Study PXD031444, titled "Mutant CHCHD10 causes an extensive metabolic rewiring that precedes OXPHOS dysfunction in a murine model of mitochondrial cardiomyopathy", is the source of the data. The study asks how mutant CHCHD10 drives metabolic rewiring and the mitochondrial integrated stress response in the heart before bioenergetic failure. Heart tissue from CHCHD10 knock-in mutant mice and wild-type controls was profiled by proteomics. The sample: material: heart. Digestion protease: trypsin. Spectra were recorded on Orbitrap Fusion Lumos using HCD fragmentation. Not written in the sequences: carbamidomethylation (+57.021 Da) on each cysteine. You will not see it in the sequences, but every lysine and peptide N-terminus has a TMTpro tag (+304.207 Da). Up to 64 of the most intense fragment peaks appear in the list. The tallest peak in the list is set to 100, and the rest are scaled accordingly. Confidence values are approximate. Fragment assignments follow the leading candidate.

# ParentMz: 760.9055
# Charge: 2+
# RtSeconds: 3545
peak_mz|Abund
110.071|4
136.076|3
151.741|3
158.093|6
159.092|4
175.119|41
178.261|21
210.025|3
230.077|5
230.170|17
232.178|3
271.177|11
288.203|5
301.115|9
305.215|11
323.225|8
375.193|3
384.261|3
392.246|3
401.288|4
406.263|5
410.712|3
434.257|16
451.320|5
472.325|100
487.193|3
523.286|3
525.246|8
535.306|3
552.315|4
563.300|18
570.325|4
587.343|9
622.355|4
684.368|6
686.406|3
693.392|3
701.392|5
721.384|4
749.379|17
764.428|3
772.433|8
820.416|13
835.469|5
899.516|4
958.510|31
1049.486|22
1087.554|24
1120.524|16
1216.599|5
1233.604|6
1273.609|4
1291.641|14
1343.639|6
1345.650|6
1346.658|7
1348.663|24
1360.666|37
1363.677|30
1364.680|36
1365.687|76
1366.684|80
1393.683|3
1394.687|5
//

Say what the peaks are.
y1 (175.119), y2 (288.203), y3 (401.288), y4 (472.325), y6 (701.392), y7 (772.433), y8 (958.510), y9 (1087.554), b1 (434.257), b2 (563.300), b3 (749.379), b4 (820.416), b6 (1049.486), b7 (1120.524), b8 (1233.604), y1-17 (158.093), y2-17 (271.177), y3-17 (384.261), y5-17 (570.325), y6-17 (684.368), a1 (406.263), a2 (535.306), a3 (721.384), int. ND (230.077), int. AND (301.115), int. WAND (487.193), W immonium (159.092), intact tag (305.215)

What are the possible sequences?
EEWANDALLR [secure, 99%]

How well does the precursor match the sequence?
m/z (calc) = 760.9050; error = +0.6 ppm.